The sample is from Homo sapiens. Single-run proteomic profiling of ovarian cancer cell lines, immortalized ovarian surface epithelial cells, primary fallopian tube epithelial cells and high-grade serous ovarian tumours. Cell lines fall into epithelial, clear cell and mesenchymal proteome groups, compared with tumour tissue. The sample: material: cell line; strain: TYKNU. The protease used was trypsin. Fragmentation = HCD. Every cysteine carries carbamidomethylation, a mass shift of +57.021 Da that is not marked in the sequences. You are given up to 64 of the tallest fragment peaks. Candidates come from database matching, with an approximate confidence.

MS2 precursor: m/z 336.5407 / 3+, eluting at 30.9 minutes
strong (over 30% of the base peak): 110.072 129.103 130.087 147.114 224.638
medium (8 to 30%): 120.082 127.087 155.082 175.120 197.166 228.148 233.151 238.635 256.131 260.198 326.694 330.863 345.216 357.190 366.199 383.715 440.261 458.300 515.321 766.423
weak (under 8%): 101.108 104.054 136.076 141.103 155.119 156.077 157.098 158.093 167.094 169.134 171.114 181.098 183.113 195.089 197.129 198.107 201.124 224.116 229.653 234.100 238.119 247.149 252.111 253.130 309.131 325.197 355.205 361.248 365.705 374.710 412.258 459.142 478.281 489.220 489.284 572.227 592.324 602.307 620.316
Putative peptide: KIGGHGPTLK
Estimated confidence: very strong
Also possible: none found
Molecular formula: C45H78N14O12
Precursor mass error: +7.8 ppm
Intensity explained: 66%
Bonds covered: 9 of 9
Protein match: Thioredoxin reductase 1, cytoplasmic (TXNRD1, Q16881)
Location: 129-138
Organism: Homo sapiens
Observed mass: 1006.600 Da
Matched peaks: 147.114 [y1], 260.198 [y2], 361.248 [y3], 458.300 [y4], 229.653 [y4^2+], 515.321 [y5], 326.694 [y6^2+], 355.205 [y7^2+], 766.423 [y8], 383.715 [y8^2+], 440.261 [y9^2+], 247.149 [b5^2+], 374.710 [b8^2+], 129.103 [y1-18], 130.087 [y1-17], 141.103 [b3-18^2+], 238.635 [b5-17^2+], 365.705 [b8-18^2+], 366.199 [b8-17^2+], 101.108 [a1], 330.863 [prec-17^3+], 127.087 [internal GP-28], 155.082 [internal GP], 167.094 [internal GH-28], 171.114 [internal IG], 195.089 [internal GH], 238.119 [internal GPT-18], 252.111 [internal GGH], 256.131 [internal GPT], 309.131 [internal GGHG], 110.072 [immonium H]